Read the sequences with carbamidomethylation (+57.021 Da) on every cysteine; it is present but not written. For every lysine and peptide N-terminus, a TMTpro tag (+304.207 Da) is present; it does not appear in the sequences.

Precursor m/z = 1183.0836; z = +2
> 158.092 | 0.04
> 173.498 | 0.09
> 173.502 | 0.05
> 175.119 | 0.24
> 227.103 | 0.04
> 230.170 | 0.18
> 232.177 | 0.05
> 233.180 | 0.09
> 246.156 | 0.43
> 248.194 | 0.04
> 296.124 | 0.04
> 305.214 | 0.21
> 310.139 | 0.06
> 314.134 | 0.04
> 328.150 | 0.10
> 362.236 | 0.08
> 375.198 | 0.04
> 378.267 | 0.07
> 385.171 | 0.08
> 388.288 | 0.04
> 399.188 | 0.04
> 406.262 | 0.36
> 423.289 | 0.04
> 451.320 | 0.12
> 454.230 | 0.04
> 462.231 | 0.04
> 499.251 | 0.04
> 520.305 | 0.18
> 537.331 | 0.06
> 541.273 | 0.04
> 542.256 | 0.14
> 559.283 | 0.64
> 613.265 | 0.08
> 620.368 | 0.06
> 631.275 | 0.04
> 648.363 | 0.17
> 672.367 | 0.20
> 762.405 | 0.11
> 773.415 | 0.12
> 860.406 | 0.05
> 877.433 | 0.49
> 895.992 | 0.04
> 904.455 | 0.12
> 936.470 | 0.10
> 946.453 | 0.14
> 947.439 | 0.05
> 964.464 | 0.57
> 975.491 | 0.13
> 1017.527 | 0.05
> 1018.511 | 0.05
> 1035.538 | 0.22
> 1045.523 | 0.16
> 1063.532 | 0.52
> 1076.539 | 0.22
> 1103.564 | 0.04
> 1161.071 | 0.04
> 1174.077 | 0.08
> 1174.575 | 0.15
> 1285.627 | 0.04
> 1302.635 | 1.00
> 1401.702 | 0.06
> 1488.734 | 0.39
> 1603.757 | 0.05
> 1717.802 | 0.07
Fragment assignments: 158.092 [y1-NH3], 175.119 [y1], 227.103 [internal PE], 246.156 [y2], 296.124 [internal PSE-H2O], 305.214 [cleaved tag], 310.139 [internal PET-H2O], 314.134 [internal PSE], 328.150 [internal PET], 375.198 [y3], 378.267 [a1], 385.171 [internal PSEA], 399.188 [internal DSVP], 406.262 [b1], 462.231 [y4], 520.305 [b2], 541.273 [y5-H2O], 542.256 [y5-NH3], 559.283 [y5], 620.368 [a3], 631.275 [internal PETAMT], 648.363 [b3], 672.367 [y6], 762.405 [b4], 773.415 [y7], 860.406 [b5-NH3], 877.433 [b5], 904.455 [y8], 936.470 [a6], 946.453 [b6-H2O], 947.439 [b6-NH3], 964.464 [b6], 975.491 [y9], 1035.538 [a7], 1045.523 [b7-H2O], 1063.532 [b7], 1076.539 [y10], 1174.077 [precursor-H2O^2], 1174.575 [precursor-NH3^2], 1302.635 [y12], 1401.702 [y13], 1488.734 [y14], 1603.757 [y15], 1717.802 [y16]
Ranked matches:
1) TNQNDSVPETAMTLPSEAR 0.99
PTMs: only the fixed ones
Precursor error: -1.1 ppm
Explained intensity: 87%
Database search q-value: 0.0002
Measured neutral mass: 2364.153 Da

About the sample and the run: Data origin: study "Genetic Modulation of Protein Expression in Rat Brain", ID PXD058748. The specimen is from Rattus norvegicus. Sample conditions: material: whole brain. Proteins were proteolysed with trypsin. Instrument used: Orbitrap Fusion. Fragmentation used: HCD.